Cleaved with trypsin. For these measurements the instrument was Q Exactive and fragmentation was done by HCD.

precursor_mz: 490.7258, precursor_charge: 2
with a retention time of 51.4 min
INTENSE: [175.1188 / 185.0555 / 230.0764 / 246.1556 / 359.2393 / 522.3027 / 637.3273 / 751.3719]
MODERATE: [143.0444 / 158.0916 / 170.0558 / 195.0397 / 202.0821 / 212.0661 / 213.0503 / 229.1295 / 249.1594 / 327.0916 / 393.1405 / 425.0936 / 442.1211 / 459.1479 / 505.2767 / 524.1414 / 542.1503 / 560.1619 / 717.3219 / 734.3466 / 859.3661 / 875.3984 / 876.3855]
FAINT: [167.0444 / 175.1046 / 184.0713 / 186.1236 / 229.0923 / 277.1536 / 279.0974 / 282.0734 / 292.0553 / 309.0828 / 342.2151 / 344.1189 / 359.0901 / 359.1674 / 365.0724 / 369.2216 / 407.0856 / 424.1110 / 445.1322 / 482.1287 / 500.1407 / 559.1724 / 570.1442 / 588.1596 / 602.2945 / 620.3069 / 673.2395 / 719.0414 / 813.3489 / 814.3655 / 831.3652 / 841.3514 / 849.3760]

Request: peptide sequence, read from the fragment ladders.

The precursor at m/z 490.7258, charge 2+, has a neutral mass of 979.437 Da.

Starting from water plus a proton (19.018), the y series reads from the C-terminus:
y1 175.1188: +156.1010 = R
y2 246.1556: +71.0368 = A
y3 359.2393: +113.0837 = L/I
y4 522.3027: +163.0634 = Y
y5 637.3273: +115.0246 = D
y6 751.3719: +114.0446 = N
From the last y ion to the whole peptide (MH+): 229.07 = a gap consistent with D + N

From the N-terminus, the b series, with one proton (1.007) as its origin:
b2 230.0764: +229.0691 = a gap consistent with D + N
b3 344.1189: +114.0425 = N
b4 459.1479: +115.0290 = D

So far the sequence reads {229.0691}NDYLAR, with masses in place of the unread parts. Each L may be isoleucine.

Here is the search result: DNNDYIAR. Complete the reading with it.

DN weighs 229.070, for the gap of 229.0691.
The whole peptide comes to 979.436 Da, against 979.437 measured.

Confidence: almost certain
Interpreted peaks: y2 at 246.1556, y4 at 522.3027, y3 at 359.2393, y6 at 751.3719, y1 at 175.1188, y5 at 637.3273, b2 at 230.0764, y6-17 at 734.3466, b2-18 at 212.0661, b2-17 at 213.0503, y2-17 at 229.1295, a2 at 202.0821, b3-17 at 327.0916, int(NDY) at 393.1405, y1-17 at 158.0916, int(YI-28) at 249.1594, b4-17 at 442.1211, b4 at 459.1479, y4-17 at 505.2767, int(DY) at 279.0974, b3 at 344.1189, y3-17 at 342.2151, y5-17 at 620.3069, int(YI) at 277.1536, int(NN) at 229.0923